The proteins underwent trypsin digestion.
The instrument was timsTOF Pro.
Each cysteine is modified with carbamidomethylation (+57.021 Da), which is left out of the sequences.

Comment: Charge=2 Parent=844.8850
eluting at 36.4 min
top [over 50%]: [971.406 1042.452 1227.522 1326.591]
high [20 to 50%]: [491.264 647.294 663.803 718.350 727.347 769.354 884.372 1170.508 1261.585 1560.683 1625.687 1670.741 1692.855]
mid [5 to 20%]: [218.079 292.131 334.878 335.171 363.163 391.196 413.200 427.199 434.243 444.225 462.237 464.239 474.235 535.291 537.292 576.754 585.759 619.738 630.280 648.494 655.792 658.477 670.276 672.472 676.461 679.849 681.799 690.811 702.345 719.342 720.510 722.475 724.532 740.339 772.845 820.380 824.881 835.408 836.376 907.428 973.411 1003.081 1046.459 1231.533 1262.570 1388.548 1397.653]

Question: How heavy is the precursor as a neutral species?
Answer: 1687.755 Da, where the mass equals 2 times (m/z − 1.00728).

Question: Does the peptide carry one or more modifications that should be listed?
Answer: Yes, this peptide has oxidation on M11.

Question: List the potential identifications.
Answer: GAYAVGQASDM(ox)SSFGPK
Confidence: very strong

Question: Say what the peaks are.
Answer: y12 at 1227.522 | y13 at 1326.591 | y10 at 1042.452 | y9 at 971.406 | y15 at 1560.683 | y7 at 769.354 | y11 at 1170.508 | y13++ at 663.803 | y8 at 884.372 | b8 at 718.350 | y14 at 1397.653 | b4 at 363.163 | YAVG internal at 391.196 | b7-NH3 at 630.280 | y5 at 535.291 | y8-CH4SO at 820.380 | b3 at 292.131 | b5-H2O at 444.225 | y11++ at 585.759 | b5 at 462.237 | y11-H2O++ at 576.754 | p-NH3++ at 836.376 | a4 at 335.171 | y14-NH3++ at 690.811

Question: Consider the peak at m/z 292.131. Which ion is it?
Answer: It is b3 at m/z 292.131: the first 3 residues (GAY), charge 1+.

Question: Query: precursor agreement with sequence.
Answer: Expected m/z 844.8829; deviation +2.5 ppm.

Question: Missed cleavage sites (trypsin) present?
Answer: Zero missed sites.